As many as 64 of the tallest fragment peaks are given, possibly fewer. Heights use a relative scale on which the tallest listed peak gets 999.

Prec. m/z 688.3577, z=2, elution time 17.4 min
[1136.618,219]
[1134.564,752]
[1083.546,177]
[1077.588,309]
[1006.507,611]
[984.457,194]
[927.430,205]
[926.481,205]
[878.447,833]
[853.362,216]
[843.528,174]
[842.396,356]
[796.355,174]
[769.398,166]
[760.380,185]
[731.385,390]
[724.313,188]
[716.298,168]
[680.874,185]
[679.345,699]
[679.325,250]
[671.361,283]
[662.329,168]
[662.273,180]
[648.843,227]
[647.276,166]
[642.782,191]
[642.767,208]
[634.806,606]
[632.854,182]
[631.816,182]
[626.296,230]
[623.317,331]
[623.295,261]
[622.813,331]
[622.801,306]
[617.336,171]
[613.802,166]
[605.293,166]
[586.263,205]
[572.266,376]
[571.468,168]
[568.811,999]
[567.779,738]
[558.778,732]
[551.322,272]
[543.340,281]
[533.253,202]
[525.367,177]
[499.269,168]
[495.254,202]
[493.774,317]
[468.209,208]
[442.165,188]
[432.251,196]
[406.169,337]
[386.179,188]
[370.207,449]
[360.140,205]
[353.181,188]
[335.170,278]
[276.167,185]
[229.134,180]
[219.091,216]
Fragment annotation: 276.167 (y2-H2O), 353.181 (b3-NH3), 370.207 (b3), 533.253 (b9-NH3(2+)), 558.778 (y9-H2O(2+)), 567.779 (y9(2+)), 617.336 (y5), 622.813 (y10-H2O(2+)), 623.295 (y10-NH3(2+)), 623.317 (y10-H2O(2+) isotope), 631.816 (y10(2+)), 679.345 (parent-H2O(2+)), 731.385 (y6), 878.447 (y7), 1006.507 (y8), 1134.564 (y9)
Peptide call: LQQQFNSHVFK (prob. 99%)
Modified residues: none
Chemical formula: C63H94N18O17
Precursor error: -2.6 ppm
Backbone bonds with an ion: 6 of 10
Protein match: Unconventional myosin-Vb (MYO5B, Q9ULV0)
Location: 462-472
Species: Homo sapiens
Order not shown by the fragments: S7-K11

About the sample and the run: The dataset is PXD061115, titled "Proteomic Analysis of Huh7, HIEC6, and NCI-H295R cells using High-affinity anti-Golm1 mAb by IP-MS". Species: Homo sapiens. Sample details: strain: NCI-H295R; treatment: anti-Golm1 (GP73) antibody pull-down; extract: immunoprecipitation. The digesting enzyme was trypsin. Acquisition was done on Bruker Daltonics timsTOF series.